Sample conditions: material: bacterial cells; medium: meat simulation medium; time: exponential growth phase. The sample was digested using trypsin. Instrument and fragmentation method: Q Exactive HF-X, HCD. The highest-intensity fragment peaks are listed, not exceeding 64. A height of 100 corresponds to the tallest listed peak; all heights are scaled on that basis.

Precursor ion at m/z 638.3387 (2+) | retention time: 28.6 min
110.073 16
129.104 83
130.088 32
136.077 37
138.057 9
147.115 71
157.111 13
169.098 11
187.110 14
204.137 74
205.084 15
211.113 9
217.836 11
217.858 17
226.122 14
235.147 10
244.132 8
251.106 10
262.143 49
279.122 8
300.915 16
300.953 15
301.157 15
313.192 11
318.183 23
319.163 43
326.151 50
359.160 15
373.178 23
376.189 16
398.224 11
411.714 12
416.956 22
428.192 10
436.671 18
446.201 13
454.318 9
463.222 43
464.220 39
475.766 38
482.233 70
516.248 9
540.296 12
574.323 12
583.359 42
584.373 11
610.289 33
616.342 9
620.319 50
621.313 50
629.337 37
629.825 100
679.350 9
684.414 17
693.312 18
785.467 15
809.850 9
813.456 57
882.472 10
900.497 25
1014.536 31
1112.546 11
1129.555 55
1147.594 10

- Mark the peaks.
  y1 (147.115), y2 (262.143), y3 (376.189), y4 (463.222), y6 (693.312), b4 (454.318), b5 (583.359), b6 (684.414), b7 (813.456), b8 (900.497), b9 (1014.536), b10 (1129.555), y1-H2O (129.104), y1-NH3 (130.088), y2-H2O (244.132), y3-NH3 (359.160), y4-NH3 (446.201), b7-H2O²⁺ (398.224), b8-H2O (882.472), b10-NH3 (1112.546), precursor-H2O²⁺ (629.337), precursor-NH3²⁺ (629.825)

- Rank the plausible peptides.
  RIAIETESNDK
Match confidence: firm, 99%

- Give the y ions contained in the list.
  y1, y2, y3, y4 and y6.

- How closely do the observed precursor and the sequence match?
  Calc. m/z 638.3306, error +12.7 ppm.

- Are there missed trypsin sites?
  1 skipped, after R1.